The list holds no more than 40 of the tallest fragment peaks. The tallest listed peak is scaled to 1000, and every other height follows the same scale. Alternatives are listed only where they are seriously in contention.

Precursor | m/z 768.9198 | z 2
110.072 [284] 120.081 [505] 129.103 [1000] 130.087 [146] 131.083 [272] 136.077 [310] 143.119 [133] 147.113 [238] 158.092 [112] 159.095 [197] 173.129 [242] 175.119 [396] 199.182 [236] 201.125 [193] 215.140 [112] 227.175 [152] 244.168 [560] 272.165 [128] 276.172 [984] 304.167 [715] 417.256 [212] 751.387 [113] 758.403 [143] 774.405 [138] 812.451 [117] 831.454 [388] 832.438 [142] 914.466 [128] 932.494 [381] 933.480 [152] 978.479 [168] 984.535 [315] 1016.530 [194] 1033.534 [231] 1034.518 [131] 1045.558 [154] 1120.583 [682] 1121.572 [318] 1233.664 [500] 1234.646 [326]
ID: [Carbamidomethyl]-VFLSTTGGGWVISR, probability 0.35
Observed mass: 1535.825 Da
Labelled peaks:
120.081,imm(F)
129.103,a1
158.092,y1-NH3
159.095,imm(W)
173.129,internal-LS-CO
175.119,y1
201.125,internal-LS
276.172,a2
304.167,b2
417.256,b3
831.454,y8
932.494,y9
1016.530,y10-NH3
1033.534,y10
1120.583,y11
1233.664,y12

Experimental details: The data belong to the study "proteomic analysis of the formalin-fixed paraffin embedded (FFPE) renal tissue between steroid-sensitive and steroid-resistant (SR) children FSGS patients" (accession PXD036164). The analysed material came from Homo sapiens. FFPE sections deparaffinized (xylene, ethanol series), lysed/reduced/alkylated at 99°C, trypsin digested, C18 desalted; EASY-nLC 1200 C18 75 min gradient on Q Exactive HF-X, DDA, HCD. Experimental condition: material: kidney biopsy, formalin-fixed paraffin-embedded; clinical group: focal segmental glomerulosclerosis (children). Protease for the digest: trypsin. The spectra were recorded with HCD fragmentation.